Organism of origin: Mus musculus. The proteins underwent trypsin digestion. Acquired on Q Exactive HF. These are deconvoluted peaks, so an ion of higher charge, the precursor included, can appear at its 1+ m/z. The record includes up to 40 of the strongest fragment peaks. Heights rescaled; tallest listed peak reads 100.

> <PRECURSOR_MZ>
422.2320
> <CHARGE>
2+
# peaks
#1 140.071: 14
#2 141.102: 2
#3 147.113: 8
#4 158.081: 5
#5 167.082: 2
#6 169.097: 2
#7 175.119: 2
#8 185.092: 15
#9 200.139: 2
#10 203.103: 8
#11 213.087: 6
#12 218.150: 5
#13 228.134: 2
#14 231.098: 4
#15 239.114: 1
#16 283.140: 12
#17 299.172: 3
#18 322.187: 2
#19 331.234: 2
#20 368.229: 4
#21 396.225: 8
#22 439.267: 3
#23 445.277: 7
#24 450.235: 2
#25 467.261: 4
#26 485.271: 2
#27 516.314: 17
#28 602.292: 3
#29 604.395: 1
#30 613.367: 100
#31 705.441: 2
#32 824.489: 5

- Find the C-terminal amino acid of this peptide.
  Lysine, K.

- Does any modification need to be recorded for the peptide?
  No reportable modification.

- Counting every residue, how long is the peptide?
  A total of 8 residues.

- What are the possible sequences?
  ETPANLAK, probability 99%

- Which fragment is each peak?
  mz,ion
141.102,int. PA-CO
147.113,y1
169.097,int. PA
200.139,y2-H2O
203.103,a2
213.087,b2-H2O
218.150,y2
228.134,int. NL
231.098,b2
283.140,int. PAN
299.172,int. ANL
331.234,y3
396.225,int. PANL
445.277,y4
467.261,int. PANLA
516.314,y5
613.367,y6